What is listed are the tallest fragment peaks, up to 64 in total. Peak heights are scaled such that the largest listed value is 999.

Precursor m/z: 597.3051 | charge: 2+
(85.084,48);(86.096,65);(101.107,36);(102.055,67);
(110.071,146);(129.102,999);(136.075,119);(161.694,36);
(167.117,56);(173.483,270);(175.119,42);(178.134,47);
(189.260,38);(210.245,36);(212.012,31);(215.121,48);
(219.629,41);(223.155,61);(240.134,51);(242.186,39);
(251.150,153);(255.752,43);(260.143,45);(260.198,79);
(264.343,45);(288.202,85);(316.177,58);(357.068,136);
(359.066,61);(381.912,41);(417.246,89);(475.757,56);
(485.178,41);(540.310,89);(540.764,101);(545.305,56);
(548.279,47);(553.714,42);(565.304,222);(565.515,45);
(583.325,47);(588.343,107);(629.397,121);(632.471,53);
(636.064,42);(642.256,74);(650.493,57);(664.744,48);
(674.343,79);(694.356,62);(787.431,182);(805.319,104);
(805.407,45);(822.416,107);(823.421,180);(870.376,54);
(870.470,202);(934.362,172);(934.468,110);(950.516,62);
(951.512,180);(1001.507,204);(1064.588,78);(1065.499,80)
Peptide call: KMM[Oxidation]LEQERL (prob. 0.90)
Modified residues: oxidation on M3 | Error: +1.0 ppm | Cleavages seen: 7 of 8 | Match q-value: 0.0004 | Precursor neutral mass: 1192.596 Da
Fragment assignments: precursor-CH4SO++ 565.304, y8-CH4SO 1001.507, y7-CH4SO 870.470, y6 787.431, y7 934.468, y3 417.246, y2 288.202, y8 1065.499, y5 674.343, immonium E 102.055, immonium L/I 86.096, y4 545.305, b2 260.143, a1 101.107

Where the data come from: The sample analysed here came from Homo sapiens. The sample: run type: fraction series; strain: SK-N-MC expressing HLA-A*02:01; material: cells; health: Ewing sarcoma; treatment: interferon gamma; dose: 100 IU/mL; time: 24 h; extract: HLA class I peptides (bb7.2 immunoprecipitation); fraction: 8. Digestion: none; peptides measured without protease treatment. MS instrument: Orbitrap Fusion | fragmentation: HCD.